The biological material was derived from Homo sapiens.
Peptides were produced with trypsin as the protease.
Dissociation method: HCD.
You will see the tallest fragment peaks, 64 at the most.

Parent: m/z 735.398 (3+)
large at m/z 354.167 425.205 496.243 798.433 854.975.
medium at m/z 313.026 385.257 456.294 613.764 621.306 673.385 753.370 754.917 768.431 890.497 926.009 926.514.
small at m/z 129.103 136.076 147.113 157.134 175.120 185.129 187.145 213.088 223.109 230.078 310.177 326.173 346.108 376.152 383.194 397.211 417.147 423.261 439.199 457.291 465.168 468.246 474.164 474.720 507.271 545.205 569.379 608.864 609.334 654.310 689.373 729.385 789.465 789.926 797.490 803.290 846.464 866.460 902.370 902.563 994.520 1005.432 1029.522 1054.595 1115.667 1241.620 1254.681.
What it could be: {"[-17.0265]-QELAAISYETNVLGFKGPRK": 0.99}
Elemental formula: C100H158N26O30
Theoretical neutral mass: 2203.1637 Da
Intensity explained: 65%
Source protein: Tubby-related protein 3 (TULP3, O75386)
Ions assigned:
147.113  y1
457.291  y4
902.563  y8
1115.667  y10
608.864  y11++
673.385  y12++
754.917  y13++
798.433  y14++
854.975  y15++
890.497  y16++
926.009  y17++
354.167  b3
425.205  b4
496.243  b5
129.103  y1-H2O
789.926  y14-NH3++
846.464  y15-NH3++
213.088  a2
326.173  a3
397.211  a4
468.246  a5
157.134  int LA-CO
185.129  int LA
136.076  imm. Y
926.514  y17++ M+1